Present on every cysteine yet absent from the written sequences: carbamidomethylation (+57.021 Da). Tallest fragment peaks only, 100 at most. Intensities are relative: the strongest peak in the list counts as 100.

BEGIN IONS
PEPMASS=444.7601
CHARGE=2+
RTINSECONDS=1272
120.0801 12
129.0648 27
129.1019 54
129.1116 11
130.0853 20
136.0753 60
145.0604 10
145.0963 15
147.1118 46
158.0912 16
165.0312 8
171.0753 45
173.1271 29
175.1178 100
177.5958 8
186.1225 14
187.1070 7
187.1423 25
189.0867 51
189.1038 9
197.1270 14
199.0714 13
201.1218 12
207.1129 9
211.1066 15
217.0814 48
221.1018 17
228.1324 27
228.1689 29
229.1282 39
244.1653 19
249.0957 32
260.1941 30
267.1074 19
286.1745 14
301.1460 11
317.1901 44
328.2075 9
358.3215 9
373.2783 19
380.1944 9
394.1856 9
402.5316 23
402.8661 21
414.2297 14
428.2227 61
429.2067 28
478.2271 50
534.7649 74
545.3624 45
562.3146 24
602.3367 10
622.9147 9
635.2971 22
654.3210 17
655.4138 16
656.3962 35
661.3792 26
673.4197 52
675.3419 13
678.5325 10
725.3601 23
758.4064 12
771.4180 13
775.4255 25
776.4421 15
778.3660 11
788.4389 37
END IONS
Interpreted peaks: 147.1118 -> y1, 260.1941 -> y2, 562.3146 -> y5, 661.3792 -> y6, 775.4255 -> y7, 228.1324 -> b2, 414.2297 -> b4, 129.1019 -> y1-H2O, 130.0853 -> y1-NH3, 758.4064 -> y7-NH3, 211.1066 -> b2-NH3
Peptide call: LNVSNTIK
Probability correct: 0.90
Molecular formula: C38H69N11O13; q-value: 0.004; Source protein: Sop-2-related protein 1 (sor-1, P34619); Organism: Caenorhabditis elegans

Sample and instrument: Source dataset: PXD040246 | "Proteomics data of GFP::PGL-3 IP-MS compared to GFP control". organism=Caenorhabditis elegans. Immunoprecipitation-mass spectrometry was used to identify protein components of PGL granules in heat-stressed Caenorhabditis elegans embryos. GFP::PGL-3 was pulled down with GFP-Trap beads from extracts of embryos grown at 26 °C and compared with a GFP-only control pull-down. Experimental condition: material: embryos; treatment: heat stress (26 °C); extract: GFP-Trap immunoprecipitation. Peptides were produced with trypsin as the protease. Which instrument and fragmentation? Orbitrap Exploris 480 and HCD.